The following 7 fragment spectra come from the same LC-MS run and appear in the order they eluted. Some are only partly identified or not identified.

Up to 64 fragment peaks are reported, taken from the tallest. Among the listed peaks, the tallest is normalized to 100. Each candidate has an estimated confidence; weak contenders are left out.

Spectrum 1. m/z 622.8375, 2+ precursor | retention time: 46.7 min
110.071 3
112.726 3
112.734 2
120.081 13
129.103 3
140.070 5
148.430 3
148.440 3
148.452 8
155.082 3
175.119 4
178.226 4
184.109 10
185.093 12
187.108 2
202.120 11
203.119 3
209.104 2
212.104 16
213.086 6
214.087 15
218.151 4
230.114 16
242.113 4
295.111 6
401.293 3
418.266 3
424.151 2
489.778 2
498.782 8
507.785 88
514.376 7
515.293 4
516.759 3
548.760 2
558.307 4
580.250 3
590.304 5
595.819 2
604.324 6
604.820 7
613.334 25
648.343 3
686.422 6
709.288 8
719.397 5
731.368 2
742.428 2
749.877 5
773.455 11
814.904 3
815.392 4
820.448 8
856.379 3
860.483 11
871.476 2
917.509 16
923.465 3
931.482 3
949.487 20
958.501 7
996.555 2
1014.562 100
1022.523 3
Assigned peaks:
- 155.08: internal PG
- 175.12: y1
- 202.12: a2
- 212.10: b2-H2O
- 213.09: b2-NH3
- 230.11: b2
- 242.11: internal PGS
- 401.29: y3
- 498.78: y10-H2O++
- 507.79: y10++
- 514.38: y4
- 558.31: y11++
- 613.33: parent-H2O++
- 686.42: y6
- 773.46: y7
- 860.48: y8
- 917.51: y9
- 996.56: y10-H2O
- 1014.56: y10
Matches:
1) QTPGSSGDIIIR selected as M+1 [high]
Bond coverage: 9 of 11; Neutral mass: 1243.660 Da (M+1 peak); Stretches of unproven order: G7-D8

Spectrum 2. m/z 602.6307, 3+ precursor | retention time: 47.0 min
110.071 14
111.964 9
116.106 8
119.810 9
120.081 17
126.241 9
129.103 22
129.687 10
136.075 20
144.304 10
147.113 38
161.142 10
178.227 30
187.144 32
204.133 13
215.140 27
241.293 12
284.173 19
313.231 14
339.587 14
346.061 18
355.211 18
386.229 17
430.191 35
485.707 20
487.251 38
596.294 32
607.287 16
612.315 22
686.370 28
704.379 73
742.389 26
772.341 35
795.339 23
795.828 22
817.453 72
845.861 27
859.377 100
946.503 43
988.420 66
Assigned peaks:
- 110.07: imm. H
- 120.08: imm. F
- 129.10: y1-H2O
- 147.11: y1
- 187.14: internal TL-CO
- 215.14: internal TL
- 284.17: y2
- 355.21: y3
- 430.19: y7++
- 485.71: y8-H2O++
- 596.29: parent-H2O+++
- 612.32: y5
- 686.37: b6-H2O
- 704.38: b6
- 772.34: y6
- 817.45: b7
- 859.38: y7
- 946.50: b8
- 988.42: y8
Matches:
1) GLRFETLESC[Carbamidomethyl]QEAHK selected as M+1 [high]
Bond coverage: 8 of 14; Neutral mass: 1804.870 Da (M+1 peak); Stretches of unproven order: G1-T6, Q11-E12

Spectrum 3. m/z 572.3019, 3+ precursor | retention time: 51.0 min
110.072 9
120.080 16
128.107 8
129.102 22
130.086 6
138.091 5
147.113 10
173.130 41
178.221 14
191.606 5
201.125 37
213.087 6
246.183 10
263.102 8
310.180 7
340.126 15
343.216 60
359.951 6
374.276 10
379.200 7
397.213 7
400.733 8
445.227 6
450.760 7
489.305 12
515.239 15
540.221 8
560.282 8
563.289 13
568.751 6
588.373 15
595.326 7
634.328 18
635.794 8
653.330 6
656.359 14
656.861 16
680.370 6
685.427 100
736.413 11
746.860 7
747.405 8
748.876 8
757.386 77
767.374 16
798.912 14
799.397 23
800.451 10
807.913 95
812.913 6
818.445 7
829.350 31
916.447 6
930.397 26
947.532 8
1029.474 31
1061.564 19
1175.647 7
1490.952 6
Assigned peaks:
- 110.07: imm. H
- 120.08: imm. F
- 129.10: y1-H2O
- 130.09: y1-NH3
- 147.11: y1
- 173.13: a2
- 201.13: b2
- 213.09: internal DP
- 246.18: y2
- 263.10: internal FD
- 340.13: internal SDH
- 343.22: y6++
- 374.28: y3
- 400.73: y7++
- 489.31: y4
- 515.24: b9++
- 588.37: y5
- 653.33: b6
- 656.36: y11++
- 656.86: y11++ 13C
- 685.43: y6
- 748.88: y13-NH3++
- 757.39: y13++
- 767.37: b7
- 798.91: y14-H2O++
- 799.40: y14-NH3++
- 800.45: y7
- 807.91: y14++
- 947.53: y8
- 1029.47: b9
- 1061.56: y9
Matches:
1) VTSDHINFDPVDKVK selected as M+1 [high]
Bond coverage: 12 of 14; Neutral mass: 1713.884 Da (M+1 peak); Stretches of unproven order: S3-D4, H5-I6

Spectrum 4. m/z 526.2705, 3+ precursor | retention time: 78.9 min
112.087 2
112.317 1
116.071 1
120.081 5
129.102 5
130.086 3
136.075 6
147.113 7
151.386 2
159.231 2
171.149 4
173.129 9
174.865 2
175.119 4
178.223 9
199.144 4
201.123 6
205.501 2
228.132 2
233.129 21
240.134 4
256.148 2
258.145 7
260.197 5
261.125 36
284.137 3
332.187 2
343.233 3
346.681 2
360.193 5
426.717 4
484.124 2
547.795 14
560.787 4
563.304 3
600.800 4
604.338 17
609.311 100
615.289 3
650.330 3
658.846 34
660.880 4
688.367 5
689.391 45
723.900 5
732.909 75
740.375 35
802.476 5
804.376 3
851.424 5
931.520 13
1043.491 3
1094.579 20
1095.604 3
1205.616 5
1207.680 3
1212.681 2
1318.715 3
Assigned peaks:
- 112.09: imm. R-NH3
- 136.08: imm. Y
- 175.12: y1
- 233.13: a2
- 261.13: b2
- 346.68: y5++
- 360.19: b3
- 560.79: y8++
- 563.30: y4
- 600.80: y9-NH3++
- 609.31: y9++
- 650.33: y10-NH3++
- 658.85: y10++
- 740.38: y11++
- 804.38: y6-NH3
Matches:
1) PYVPWIEETMRR [high]
Bond coverage: 7 of 11; Neutral mass: 1575.790 Da; Stretches of unproven order: W5-E7, T9-R11

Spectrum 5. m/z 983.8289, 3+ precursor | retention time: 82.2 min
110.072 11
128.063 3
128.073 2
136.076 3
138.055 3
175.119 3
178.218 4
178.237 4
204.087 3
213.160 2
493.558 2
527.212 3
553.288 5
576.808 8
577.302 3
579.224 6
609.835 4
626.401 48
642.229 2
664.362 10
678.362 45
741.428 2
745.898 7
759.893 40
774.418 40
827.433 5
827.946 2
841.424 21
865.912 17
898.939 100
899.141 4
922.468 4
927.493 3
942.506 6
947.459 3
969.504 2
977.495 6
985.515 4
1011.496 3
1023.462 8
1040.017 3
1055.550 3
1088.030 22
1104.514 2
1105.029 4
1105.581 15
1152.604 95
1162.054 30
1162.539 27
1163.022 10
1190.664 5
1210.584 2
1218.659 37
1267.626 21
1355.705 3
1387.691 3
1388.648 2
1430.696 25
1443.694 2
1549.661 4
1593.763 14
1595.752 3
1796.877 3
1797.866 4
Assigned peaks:
- 110.07: imm. H
- 136.08: imm. Y
- 175.12: y1
- 527.21: internal PAGGED
- 553.29: b9++
- 576.81: y12++
- 579.22: internal HYYD
- 609.84: b10++
- 626.40: y6
- 678.36: b11++
- 741.43: y7
- 759.89: b12++
- 774.42: b6
- 841.42: b13++
- 865.91: y16++
- 898.94: b14++
- 922.47: y17++
- 927.49: y9
- 942.51: b8
- 947.46: b15++
- 977.50: parent-H2O+++
- 1011.50: b17++
- 1040.02: b18++
- 1055.55: y11
- 1088.03: y20++
- 1104.51: b19++
- 1105.58: b9
- 1152.60: y12
- 1162.05: b20++
- 1190.66: a10
- 1210.58: b21++
- 1218.66: b10
- 1267.63: y13
- 1355.71: b11
- 1387.69: b25++
- 1430.70: y14
- 1593.76: y15
- 1796.88: b14
- 1797.87: b14 13C
Matches:
1) FILREDPAYLHYYDPAGGEDPLGAIR selected as M+1 [high]
Bond coverage: 15 of 25; Neutral mass: 2948.465 Da (M+1 peak); Stretches of unproven order: F1-D6, P7-A8, A16-G17, L22-I25

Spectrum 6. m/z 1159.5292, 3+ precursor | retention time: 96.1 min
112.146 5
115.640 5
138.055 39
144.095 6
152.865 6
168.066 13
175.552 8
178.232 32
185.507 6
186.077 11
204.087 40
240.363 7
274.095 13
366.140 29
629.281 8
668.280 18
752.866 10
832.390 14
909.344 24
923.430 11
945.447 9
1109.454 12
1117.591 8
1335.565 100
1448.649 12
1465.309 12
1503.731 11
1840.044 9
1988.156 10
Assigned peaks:
- 629.28: b6-NH3
- 668.28: y13++
- 832.39: b7
- 909.34: y9
- 1109.45: y11
- 1335.57: y13
- 1448.65: y14
- 1503.73: b13
Matches:
1) TETSLNWLQDPAFMASAYIPESLGSSEGDDDK selected as M+2 [low]
Neutral mass: 3475.566 Da (M+2 peak)

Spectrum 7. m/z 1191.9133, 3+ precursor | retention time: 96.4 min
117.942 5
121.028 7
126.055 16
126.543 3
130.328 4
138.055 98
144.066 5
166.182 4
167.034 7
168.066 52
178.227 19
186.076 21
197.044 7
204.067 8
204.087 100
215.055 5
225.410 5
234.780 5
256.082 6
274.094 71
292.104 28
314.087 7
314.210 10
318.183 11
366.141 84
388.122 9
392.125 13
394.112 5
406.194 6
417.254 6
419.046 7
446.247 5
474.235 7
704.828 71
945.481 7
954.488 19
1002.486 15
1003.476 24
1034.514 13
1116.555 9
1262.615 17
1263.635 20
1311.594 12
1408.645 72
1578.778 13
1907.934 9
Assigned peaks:
- 318.18: b3
- 406.19: y4
- 417.25: b4
- 704.83: y13++
- 1002.49: y19-H2O++
- 1311.59: y12
- 1408.65: y13
Matches:
1) GFIVFNNDDWALSATLQTGLPPGTYC[Carbamidomethyl]DVISGDK selected as M+2 [low]
Neutral mass: 3572.718 Da (M+2 peak)

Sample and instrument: The peptides result from digestion with trypsin. MS/MS on Orbitrap Fusion Lumos, fragmentation by HCD.